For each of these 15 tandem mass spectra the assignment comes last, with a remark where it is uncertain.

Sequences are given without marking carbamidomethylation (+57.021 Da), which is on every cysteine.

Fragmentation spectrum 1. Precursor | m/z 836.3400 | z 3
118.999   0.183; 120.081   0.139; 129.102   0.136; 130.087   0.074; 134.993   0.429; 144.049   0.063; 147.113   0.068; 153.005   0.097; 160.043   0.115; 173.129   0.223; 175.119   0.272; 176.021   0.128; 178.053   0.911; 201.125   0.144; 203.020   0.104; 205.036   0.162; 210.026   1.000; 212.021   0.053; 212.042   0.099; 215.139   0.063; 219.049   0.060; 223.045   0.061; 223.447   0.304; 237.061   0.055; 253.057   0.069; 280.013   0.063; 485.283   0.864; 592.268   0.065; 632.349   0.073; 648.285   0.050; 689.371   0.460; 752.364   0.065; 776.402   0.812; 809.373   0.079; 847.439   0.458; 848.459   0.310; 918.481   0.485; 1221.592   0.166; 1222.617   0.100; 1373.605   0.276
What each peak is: nothing assigned
Top candidate: unidentified

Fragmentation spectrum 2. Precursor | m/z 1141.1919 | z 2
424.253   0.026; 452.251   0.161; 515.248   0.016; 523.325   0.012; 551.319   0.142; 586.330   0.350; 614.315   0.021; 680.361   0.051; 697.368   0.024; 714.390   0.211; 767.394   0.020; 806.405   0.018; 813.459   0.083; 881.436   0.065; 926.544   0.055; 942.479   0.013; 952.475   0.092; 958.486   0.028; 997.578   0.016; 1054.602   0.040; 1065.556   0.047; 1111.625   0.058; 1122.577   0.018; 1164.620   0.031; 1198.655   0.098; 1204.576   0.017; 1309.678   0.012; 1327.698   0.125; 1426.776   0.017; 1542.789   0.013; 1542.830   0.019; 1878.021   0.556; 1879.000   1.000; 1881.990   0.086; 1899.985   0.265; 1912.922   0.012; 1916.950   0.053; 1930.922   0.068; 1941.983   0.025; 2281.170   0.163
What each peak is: nothing assigned
Top candidate: unknown

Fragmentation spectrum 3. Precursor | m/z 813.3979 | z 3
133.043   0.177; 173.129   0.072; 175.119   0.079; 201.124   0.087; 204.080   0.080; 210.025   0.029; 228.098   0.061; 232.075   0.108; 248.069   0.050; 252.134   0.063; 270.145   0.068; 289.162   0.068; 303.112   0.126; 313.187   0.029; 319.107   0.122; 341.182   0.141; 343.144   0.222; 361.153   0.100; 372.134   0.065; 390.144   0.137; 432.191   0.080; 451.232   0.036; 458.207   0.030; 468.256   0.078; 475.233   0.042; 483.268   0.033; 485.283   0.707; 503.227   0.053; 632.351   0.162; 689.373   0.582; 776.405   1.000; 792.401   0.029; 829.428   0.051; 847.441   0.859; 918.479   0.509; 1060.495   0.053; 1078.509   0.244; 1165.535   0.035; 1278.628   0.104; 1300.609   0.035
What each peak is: nothing assigned
Top candidate: none found

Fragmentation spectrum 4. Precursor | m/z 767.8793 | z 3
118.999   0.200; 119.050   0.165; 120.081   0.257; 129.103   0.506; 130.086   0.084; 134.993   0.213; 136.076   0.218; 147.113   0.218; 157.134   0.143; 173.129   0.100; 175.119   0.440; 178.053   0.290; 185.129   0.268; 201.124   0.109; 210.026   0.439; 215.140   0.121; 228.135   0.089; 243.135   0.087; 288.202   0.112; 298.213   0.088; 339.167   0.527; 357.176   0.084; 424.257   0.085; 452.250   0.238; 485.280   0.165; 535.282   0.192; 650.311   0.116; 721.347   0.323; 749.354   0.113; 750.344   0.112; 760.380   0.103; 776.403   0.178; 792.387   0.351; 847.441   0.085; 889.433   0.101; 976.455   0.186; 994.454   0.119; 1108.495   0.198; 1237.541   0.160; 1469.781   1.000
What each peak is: nothing assigned
Top candidate: unknown

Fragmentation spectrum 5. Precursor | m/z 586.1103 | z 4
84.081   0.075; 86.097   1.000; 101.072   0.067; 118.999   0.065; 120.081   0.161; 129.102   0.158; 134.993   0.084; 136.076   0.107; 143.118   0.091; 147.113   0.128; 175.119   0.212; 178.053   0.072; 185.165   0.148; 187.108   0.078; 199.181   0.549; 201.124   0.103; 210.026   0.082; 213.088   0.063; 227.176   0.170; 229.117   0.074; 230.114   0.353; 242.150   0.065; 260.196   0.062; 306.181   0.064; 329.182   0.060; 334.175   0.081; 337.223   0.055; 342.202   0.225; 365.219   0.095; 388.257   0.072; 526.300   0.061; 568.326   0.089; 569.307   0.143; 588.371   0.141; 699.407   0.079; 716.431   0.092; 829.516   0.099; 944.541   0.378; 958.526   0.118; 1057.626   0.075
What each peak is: nothing assigned
Top candidate: no peptide assigned

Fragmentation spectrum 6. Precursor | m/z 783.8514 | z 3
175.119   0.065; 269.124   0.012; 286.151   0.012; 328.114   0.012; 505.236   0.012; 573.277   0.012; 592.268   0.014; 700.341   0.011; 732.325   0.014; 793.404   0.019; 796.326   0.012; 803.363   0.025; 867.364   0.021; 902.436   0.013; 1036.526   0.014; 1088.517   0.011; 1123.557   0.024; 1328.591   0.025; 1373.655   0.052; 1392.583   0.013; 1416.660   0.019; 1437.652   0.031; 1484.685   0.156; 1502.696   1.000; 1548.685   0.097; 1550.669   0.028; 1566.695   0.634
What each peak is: nothing assigned
Top candidate: unidentified

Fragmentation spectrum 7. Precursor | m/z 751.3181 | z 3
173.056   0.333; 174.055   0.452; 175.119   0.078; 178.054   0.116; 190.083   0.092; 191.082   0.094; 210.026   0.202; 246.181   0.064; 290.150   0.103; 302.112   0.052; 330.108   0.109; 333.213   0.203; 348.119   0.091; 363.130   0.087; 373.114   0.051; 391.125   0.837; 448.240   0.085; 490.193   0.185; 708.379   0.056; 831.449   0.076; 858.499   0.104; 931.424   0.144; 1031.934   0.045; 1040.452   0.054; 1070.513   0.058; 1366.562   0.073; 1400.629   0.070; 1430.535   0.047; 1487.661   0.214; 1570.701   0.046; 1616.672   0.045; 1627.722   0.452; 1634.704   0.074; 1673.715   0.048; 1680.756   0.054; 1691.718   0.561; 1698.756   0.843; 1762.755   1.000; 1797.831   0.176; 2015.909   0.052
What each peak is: nothing assigned
Top candidate: unidentified

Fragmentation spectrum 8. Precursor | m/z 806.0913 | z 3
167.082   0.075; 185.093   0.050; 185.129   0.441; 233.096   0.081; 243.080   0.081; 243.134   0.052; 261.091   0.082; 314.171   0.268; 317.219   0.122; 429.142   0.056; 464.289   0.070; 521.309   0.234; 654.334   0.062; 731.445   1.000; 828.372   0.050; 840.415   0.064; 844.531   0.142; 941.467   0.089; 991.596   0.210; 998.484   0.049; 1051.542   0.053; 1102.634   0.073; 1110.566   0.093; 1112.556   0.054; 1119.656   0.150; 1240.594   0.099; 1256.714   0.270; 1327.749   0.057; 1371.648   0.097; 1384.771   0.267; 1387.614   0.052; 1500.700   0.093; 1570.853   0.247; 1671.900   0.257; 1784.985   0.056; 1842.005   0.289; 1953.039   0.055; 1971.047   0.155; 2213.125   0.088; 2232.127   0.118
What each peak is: nothing assigned
Top candidate: no reliable match

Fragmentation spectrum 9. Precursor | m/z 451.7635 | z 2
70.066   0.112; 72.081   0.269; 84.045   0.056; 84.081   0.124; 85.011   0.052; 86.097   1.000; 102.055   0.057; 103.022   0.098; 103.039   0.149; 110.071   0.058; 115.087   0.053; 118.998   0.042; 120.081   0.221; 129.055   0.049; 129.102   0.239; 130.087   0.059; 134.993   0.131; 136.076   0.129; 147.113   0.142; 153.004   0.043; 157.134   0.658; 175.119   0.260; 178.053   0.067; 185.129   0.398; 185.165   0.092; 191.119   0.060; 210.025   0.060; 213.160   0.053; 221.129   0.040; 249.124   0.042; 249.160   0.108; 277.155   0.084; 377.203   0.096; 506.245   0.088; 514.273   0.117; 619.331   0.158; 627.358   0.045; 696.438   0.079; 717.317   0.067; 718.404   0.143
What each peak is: 147.113 [y1+] | 377.203 [y3+] | 506.245 [y4+] | 619.331 [y5+] | 718.404 [y6+] | 185.129 [b2+] | 129.102 [y1-H2O+] | 130.087 [y1-NH3+] | 157.134 [a2+] | 185.165 [internal-LV-CO] | 213.160 [internal-LV] | 72.081 [imm. V] | 84.045 [imm. E-H2O] | 84.081 [imm. K-NH3] | 86.097 [imm. L/I] | 102.055 [imm. E]
Top candidate: ALVLETEK (confidence 90%)
Precursor error: +0.4 ppm; Residues the ladder does not order: A1-L2, T6-E7

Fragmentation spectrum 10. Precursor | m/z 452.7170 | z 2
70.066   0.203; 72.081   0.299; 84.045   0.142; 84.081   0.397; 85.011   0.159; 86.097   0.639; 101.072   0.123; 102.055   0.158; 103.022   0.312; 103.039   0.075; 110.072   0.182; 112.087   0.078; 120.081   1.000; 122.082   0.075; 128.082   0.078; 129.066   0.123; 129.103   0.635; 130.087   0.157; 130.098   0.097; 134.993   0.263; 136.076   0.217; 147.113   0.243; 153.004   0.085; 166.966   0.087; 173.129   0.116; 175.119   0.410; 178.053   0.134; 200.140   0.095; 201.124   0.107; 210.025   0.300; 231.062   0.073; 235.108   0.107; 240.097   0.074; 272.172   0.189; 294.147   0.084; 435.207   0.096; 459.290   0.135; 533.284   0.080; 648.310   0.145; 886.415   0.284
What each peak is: 175.119 [y1+] | 272.172 [y2+] | 533.284 [y4+] | 648.310 [y5+] | 240.097 [b2-NH3+] | 101.072 [a1+] | 70.066 [imm. P] | 84.045 [imm. Q-NH3] | 112.087 [imm. R-NH3] | 120.081 [imm. F]
Top candidate: QQDFNPR (confidence 70%)

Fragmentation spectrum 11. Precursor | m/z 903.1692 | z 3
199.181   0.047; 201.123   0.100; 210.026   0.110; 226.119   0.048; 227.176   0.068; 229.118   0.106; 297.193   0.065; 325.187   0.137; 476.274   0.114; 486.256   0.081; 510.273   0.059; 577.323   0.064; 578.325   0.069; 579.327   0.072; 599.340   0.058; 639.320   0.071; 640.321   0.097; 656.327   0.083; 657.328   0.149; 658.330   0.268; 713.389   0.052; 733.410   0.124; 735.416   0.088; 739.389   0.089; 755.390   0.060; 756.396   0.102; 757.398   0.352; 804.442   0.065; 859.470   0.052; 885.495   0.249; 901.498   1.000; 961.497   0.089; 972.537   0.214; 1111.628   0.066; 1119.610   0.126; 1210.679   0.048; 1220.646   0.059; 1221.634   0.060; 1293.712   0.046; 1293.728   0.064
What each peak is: nothing assigned
Top candidate: no confident match

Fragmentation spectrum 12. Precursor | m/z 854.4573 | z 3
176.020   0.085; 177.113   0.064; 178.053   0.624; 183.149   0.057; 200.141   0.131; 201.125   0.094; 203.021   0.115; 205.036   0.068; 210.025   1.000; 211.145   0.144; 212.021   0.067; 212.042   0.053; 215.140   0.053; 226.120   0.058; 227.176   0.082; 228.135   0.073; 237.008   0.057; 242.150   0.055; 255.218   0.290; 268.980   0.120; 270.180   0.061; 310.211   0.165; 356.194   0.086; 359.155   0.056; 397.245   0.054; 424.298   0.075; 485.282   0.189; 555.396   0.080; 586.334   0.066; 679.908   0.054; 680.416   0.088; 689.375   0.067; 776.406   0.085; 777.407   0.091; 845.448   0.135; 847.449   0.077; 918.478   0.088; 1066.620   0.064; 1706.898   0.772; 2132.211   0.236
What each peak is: nothing assigned
Top candidate: none found

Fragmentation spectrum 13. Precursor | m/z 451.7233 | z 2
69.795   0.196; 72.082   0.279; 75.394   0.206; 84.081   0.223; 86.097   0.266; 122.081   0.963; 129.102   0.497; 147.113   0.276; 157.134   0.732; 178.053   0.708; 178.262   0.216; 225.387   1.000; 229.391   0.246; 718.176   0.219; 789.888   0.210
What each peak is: 147.113 [y1+] | 129.102 [y1-H2O+] | 72.082 [imm. V] | 84.081 [imm. K-NH3]
Top candidate: KEHDVM[Oxidation]K (confidence 55%)

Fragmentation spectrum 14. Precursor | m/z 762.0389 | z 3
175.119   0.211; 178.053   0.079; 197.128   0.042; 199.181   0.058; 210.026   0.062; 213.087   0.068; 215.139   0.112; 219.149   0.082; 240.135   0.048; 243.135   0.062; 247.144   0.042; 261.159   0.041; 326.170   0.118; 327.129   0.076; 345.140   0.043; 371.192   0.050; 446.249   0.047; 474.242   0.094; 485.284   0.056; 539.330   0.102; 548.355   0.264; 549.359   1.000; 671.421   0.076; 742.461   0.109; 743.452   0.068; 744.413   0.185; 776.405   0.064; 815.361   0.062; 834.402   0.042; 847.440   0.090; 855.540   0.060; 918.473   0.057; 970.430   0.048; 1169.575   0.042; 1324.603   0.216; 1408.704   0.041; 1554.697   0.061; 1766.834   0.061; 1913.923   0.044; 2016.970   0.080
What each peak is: nothing assigned
Top candidate: not identified

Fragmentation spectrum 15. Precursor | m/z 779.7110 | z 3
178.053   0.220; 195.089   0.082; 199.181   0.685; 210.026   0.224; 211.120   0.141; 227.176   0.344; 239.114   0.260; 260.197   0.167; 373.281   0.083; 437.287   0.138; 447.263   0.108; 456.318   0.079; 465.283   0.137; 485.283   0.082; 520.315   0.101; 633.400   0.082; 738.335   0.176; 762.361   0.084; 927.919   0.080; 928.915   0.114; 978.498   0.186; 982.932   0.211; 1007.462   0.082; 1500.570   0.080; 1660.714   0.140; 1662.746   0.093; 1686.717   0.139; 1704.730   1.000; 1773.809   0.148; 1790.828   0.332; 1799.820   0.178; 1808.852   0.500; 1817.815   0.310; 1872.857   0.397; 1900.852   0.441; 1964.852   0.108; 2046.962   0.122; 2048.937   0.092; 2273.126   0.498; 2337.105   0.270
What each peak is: nothing assigned
Top candidate: no confident match

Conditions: Organisms in this study: Chlamydomonas reinhardtii and Saccharomyces cerevisiae. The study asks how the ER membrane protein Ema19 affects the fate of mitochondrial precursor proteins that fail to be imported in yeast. The digestion used trypsin. Measured on Q Exactive HF. Fragment peaks have been charge-reduced to 1+ wherever their charge could be determined.